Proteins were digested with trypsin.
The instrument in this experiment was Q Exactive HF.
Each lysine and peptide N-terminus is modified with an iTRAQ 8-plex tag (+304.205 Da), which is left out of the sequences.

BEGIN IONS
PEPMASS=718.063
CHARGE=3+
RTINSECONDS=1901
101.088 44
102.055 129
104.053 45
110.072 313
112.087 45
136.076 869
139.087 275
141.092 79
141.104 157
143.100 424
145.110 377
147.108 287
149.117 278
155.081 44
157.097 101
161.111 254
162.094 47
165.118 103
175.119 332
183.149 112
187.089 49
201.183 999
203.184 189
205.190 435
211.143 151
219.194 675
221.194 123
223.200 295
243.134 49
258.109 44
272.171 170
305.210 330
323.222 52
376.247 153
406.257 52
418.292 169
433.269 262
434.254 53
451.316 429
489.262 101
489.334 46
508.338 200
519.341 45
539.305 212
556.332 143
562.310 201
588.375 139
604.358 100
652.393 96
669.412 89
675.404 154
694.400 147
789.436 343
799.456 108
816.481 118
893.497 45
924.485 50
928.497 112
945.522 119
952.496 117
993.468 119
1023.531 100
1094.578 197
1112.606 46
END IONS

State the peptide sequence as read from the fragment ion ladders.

The precursor at m/z 718.063 with charge 3+ has a neutral mass of 2151.167 Da.

The y series is read from the C-terminus and starts from water plus a proton (19.018):
y1 175.119: +156.101 = R
y2 272.171: +97.052 = P
y? 556.332: +284.161 = a gap that fits Q + R (order open)
y? 669.412: +113.080 = L/I
y? 816.481: +147.069 = F
y? 945.522: +129.041 = E
End of the y ladder to MH+: 1206.65 = an unresolved gap

b series (read from the N-terminus; start 1.007, a proton):
b1 433.269: +432.262 = Q with the terminal +304.21
b2 562.310: +129.041 = E
b3 675.404: +113.094 = L/I
b4 789.436: +114.032 = N
b5 952.496: +163.060 = Y
b6 1023.531: +71.035 = A
b7 1094.578: +71.047 = A

b 1094.578 plus y 945.522 differs from the neutral mass plus two protons by 113.08 = L/I

Putting the steps together: QELNYAALEFL[284.161]PR. This is not a full sequence. I and L are not distinguished.

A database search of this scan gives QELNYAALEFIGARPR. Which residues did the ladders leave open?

Gap 284.161 -> GAR (284.160)
Peptide mass: 2151.174 Da (calculated).

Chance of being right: 99%
Identified fragments: imm(E) at 102.055, imm(R-NH3) at 112.087, imm(Y) at 136.076, y(1) at 175.119, y(2) at 272.171, intact tag at 305.210, b(1) at 433.269, y(5)-NH3 at 539.305, y(5) at 556.332, b(2) at 562.310, y(6)-NH3 at 652.393, y(6) at 669.412, b(3) at 675.404, b(4) at 789.436, y(7)-NH3 at 799.456, y(7) at 816.481, y(8)-NH3 at 928.497, y(8) at 945.522, b(5) at 952.496, b(6) at 1023.531, b(7) at 1094.578, y(10)-NH3 at 1112.606